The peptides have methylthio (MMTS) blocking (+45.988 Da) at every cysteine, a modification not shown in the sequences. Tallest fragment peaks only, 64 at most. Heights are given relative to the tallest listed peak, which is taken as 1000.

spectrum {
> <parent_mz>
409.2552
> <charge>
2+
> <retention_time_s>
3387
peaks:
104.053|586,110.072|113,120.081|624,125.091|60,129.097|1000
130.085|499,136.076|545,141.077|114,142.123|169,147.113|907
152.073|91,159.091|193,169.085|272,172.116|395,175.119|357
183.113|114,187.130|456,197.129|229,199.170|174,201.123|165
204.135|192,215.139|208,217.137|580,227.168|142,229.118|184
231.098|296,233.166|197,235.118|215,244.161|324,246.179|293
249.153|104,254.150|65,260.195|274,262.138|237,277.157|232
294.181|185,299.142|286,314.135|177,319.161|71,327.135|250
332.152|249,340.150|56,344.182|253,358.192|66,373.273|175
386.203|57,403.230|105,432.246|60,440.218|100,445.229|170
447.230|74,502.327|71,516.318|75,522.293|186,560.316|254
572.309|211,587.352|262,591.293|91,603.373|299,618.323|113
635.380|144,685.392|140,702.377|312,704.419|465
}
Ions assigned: {"147.113": "y1", "260.195": "y2", "502.327": "y4", "603.373": "y5", "704.419": "y6", "215.139": "b2", "445.229": "b4", "130.085": "y1-17", "197.129": "b2-18", "344.182": "internal TEL"}
Proposed peptide: ITTELLK, 50%; else ITTEILK, 50%
Leucine and isoleucine cannot be told apart here.

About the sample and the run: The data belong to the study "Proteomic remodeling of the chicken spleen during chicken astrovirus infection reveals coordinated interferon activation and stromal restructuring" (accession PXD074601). Species: Gallus gallus. Recorded for this sample: strain: specific-pathogen-free White Leghorn; material: spleen; time: 4 days post-infection. Protease: trypsin. Data were collected on Q Exactive.